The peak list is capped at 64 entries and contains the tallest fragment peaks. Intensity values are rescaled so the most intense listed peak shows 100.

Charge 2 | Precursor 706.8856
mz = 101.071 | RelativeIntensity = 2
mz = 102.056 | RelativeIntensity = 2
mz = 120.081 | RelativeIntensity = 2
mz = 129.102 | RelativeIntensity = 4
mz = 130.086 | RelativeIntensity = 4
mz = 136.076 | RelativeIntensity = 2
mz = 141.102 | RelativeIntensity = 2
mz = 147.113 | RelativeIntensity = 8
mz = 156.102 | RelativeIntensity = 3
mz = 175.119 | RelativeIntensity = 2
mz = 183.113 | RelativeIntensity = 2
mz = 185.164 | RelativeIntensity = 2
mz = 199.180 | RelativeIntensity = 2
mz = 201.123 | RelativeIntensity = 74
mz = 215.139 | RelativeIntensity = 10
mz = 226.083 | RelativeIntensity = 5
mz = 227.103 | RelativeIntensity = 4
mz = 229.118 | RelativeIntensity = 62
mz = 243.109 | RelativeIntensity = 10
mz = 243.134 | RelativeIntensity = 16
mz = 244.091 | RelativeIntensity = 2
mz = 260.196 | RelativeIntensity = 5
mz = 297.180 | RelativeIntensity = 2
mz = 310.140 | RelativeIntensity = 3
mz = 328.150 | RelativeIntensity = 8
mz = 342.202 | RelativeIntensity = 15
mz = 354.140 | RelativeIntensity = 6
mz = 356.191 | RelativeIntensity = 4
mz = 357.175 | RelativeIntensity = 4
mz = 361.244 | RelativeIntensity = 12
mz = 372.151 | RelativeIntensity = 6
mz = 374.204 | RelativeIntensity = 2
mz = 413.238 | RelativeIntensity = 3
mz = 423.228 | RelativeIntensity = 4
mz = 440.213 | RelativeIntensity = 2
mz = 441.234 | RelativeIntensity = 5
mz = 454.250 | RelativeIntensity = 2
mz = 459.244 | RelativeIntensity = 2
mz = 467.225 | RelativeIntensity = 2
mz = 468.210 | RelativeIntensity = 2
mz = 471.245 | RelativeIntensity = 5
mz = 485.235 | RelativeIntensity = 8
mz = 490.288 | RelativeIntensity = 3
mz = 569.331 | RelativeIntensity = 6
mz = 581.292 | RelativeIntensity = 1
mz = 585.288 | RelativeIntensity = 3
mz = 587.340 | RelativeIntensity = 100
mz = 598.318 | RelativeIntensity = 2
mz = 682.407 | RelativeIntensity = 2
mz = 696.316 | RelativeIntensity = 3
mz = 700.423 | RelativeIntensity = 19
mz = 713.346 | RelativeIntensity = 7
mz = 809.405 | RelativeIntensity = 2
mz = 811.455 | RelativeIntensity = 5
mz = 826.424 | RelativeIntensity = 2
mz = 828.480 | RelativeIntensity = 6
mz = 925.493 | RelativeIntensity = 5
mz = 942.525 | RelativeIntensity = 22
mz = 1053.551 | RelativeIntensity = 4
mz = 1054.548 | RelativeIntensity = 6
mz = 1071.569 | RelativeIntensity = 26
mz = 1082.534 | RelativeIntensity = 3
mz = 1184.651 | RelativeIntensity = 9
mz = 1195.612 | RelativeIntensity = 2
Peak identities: 587.340 y5+; 201.123 a2+; 229.118 b2+; 1071.569 y9+; 942.525 y8+; 700.423 y6+; 243.134 internal IE; 342.202 b3+; 361.244 y3+; 243.109 internal NQ; 215.139 internal TL; 1184.651 y10+; 328.150 internal PET; 147.113 y1+; 485.235 internal IENQ; 713.346 b6+; 1054.548 y9-NH3+; 354.140 internal ENQ-H2O; 372.151 internal ENQ; 828.480 y7+; 569.331 y5-H2O+; 441.234 internal IPET; 260.196 y2+; 471.245 b4+; 811.455 y7-NH3+; 226.083 internal EN-H2O; 925.493 y8-NH3+; 1053.551 y9-H2O+; 357.175 internal IEN; 130.086 y1-NH3+; 129.102 y1-H2O+; 227.103 internal PE; 356.191 internal NQI; 696.316 b6-NH3+; 310.140 internal PET-H2O; 490.288 y4+; 585.288 b5+; 244.091 internal EN; 101.071 imm. Q; 826.424 b7+; 809.405 b7-NH3+; 102.056 imm. E; 682.407 y6-H2O+
Ranking:
1) DIIENQIPETLK | 0.99
Calculated mass: 1411.7559 Da | Share of listed intensity explained: 92% | Bonds covered: 10 of 11 | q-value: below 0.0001 | Protein's organism: Myxococcus xanthus

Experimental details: The specimen is from Myxococcus xanthus DK 1622. Recorded for this sample: strain: DK1622 derivative. Proteins were proteolysed with trypsin. Instrument: Q Exactive.